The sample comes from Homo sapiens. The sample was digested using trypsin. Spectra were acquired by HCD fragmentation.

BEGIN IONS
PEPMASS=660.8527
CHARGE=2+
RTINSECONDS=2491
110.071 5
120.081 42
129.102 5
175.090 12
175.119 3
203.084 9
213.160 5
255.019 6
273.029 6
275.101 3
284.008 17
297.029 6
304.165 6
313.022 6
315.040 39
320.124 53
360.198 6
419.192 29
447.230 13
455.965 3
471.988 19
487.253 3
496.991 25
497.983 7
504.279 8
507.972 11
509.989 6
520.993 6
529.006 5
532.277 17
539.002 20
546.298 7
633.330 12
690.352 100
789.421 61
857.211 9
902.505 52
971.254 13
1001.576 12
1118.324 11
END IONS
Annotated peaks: 175.119 y1+, 360.198 y3+, 447.230 y4+, 546.298 y5+, 633.330 y6+, 690.352 y7+, 789.421 y8+, 902.505 y9+, 1001.576 y10+, 320.124 b3+, 419.192 b4+, 532.277 b5+, 504.279 a5+, 213.160 int VL, 304.165 int GFV, 120.081 imm. F
Best hit: DGFVLVGSVSGQR (0.99)
Modified residues: none
Elemental formula: C57H93N17O19
Calculated mass: 1319.6834 Da
Matched intensity: 63%
Bonds covered: 9 of 12
From protein: Tubby-related protein 4 (TULP4, Q9NRJ4)
Taxon: Homo sapiens
Order not fixed by the main ion series: D1-F3, G11-Q12